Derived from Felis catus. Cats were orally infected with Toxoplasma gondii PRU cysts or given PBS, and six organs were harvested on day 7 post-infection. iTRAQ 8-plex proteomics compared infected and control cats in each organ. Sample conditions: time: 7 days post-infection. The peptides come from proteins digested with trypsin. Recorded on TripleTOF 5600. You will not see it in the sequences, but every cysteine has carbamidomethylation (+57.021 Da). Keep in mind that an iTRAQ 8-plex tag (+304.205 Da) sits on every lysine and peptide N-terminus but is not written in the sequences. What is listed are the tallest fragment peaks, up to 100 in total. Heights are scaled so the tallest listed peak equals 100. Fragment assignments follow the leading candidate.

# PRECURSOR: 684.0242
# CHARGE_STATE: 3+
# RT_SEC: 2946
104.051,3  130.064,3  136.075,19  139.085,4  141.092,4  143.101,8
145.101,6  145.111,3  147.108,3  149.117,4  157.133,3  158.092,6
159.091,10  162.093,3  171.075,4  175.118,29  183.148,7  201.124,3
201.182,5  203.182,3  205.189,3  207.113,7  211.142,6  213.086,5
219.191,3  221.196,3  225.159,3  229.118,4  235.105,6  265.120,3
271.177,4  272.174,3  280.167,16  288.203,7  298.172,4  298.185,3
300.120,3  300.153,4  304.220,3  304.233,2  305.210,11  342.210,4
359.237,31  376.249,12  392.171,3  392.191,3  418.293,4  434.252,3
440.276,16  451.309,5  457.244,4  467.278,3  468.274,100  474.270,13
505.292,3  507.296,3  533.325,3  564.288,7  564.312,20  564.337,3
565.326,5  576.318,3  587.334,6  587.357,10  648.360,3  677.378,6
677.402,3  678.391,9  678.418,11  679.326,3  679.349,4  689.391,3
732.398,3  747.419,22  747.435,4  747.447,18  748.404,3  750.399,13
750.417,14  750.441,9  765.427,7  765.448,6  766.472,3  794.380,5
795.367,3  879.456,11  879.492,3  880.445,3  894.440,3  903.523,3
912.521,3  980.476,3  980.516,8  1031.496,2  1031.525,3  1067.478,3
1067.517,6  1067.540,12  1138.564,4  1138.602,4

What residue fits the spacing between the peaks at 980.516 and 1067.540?
The peaks are 87.024 apart, matching serine (S) with residue mass 87.032.

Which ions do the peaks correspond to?
175.12  y1+
288.20  y2+
359.24  y3+
474.27  y4+
587.36  y5+
750.42  y6+
879.46  y7+
980.52  y8+
1067.54  y9+
1138.56  y10+
468.27  b1+
565.33  b2+
678.42  b3+
765.45  b4+
912.52  b5+
158.09  y1-NH3+
271.18  y2-NH3+
342.21  y3-NH3+
457.24  y4-NH3+
732.40  y6-H2O+
747.44  b4-H2O+
440.28  a1+
201.12  internal LS
229.12  internal LD
136.08  immonium Y

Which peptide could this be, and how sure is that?
  YPLSFASTEYLDALR | 99%